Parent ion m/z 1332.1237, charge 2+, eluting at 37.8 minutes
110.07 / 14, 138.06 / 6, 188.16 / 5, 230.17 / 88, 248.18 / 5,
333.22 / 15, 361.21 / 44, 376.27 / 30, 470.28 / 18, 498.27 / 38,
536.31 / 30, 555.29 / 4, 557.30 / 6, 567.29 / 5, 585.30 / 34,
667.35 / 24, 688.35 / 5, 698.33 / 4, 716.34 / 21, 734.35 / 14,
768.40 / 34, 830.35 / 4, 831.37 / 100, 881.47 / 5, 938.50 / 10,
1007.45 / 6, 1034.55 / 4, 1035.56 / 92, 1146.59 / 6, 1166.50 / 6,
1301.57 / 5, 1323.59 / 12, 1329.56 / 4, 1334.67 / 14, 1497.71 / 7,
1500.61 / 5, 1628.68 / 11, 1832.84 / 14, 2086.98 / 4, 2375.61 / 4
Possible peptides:
1. [TMT6plex]-MHSMN[Deamidated]GFMYGNQPGLTMC[Carbamidomethyl]K[TMT6plex] | very strong
Calculated monoisotopic mass: 2662.2240 Da; Error: +3.3 ppm; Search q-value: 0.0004; Measured neutral mass: 2662.233 Da; Stretches of unproven order: G6-M8, G10-N11
Annotated peaks:
110.07  H immonium
230.17  tag ion
333.22  a(1)
361.21  b(1)
376.27  y(1)
470.28  a(2)
498.27  b(2)
536.31  y(2)
557.30  a(3)
567.29  b(3)-H2O
585.30  b(3)
667.35  y(3)
688.35  a(4)
698.33  b(4)-H2O
716.34  b(4)
768.40  y(4)
831.37  b(5)
881.47  y(5)
938.50  y(6)
1035.56  y(7)
1146.59  y(8)-NH3
1166.50  b(8)
1301.57  a(9)
1323.59  precursor-NH3++
1329.56  b(9)
1334.67  y(10)
1500.61  b(11)
1628.68  b(12)
1832.84  y(14)

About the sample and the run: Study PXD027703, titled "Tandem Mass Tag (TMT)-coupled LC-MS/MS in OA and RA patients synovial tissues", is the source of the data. Taxon: Homo sapiens. The sample: run type: fraction series; material: synovial tissue; mixed groups: rheumatoid arthritis pools and osteoarthritis pools; extract: high pH reversed-phase peptide fraction. Peptides were produced with trypsin as the protease. Tandem mass spectra were obtained on Q Exactive by means of HCD fragmentation.